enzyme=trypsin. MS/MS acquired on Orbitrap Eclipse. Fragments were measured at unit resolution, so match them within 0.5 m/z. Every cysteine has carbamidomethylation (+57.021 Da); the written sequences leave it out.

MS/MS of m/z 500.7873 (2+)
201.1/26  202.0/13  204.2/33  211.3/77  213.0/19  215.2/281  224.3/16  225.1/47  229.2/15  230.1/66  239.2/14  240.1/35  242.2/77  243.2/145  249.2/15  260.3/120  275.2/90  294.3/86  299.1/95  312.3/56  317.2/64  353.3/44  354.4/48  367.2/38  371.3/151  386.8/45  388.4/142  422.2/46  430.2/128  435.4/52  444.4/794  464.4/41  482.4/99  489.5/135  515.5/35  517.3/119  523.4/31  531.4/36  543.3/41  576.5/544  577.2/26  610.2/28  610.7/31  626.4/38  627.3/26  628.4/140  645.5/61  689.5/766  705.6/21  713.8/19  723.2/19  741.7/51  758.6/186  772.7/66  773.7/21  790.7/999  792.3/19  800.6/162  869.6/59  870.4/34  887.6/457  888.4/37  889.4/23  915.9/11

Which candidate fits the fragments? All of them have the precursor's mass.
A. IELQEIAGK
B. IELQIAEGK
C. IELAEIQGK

The answer is A. Matched b and y ions by option: 9 for A, 7 for B and 6 for C.

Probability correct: 0.99
What each peak is:
y2	204.2
y3	275.2
y4	388.4
y5	517.3
y6	645.5
y7	758.6
y8	887.6
y8++	444.4
b2	243.2
y6-NH3	628.4
y8-H2O	869.6
b2-H2O	225.1
a2	215.2
y8-H2O iso1	870.4